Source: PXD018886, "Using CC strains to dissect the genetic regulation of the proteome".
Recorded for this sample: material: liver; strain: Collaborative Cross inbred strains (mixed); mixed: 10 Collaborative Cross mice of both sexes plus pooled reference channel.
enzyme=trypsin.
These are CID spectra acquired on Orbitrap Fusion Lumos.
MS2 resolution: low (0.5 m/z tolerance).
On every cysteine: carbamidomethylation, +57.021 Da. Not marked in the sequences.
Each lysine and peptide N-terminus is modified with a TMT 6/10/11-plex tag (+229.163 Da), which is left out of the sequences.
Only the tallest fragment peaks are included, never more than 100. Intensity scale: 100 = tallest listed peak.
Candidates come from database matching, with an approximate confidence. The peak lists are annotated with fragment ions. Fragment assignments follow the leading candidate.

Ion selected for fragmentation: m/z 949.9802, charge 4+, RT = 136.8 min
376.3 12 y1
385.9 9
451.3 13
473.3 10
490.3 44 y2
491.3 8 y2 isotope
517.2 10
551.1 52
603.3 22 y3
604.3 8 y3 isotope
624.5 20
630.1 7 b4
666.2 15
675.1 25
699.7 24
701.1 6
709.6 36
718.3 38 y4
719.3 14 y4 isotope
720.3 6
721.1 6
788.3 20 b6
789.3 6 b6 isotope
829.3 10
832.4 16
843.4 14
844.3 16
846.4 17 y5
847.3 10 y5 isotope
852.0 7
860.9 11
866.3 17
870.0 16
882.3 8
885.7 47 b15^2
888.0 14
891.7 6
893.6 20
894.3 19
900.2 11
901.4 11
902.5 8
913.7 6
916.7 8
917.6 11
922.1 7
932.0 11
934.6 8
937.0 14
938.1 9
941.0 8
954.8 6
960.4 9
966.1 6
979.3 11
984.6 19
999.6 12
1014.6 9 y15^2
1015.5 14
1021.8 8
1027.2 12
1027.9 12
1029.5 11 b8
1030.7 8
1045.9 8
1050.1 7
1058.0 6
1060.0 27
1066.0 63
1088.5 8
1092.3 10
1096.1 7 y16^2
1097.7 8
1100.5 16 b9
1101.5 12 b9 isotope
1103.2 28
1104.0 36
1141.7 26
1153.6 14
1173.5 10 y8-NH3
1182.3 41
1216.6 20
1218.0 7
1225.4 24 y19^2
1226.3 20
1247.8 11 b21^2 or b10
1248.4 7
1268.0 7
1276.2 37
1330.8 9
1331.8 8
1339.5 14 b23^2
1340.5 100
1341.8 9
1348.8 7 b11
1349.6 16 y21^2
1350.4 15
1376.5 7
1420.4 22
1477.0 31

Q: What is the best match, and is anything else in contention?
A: {"ELSASALQAFTSGNYDACLQHLACLQDINK": 0.99}

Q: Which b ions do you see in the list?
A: b4, b6, b8, b9, b11, b15 and b23.

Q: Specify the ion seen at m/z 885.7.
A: That peak, m/z 885.7, is b15^2: the first 15 residues (ELSASALQAFTSGNY), charge 2+.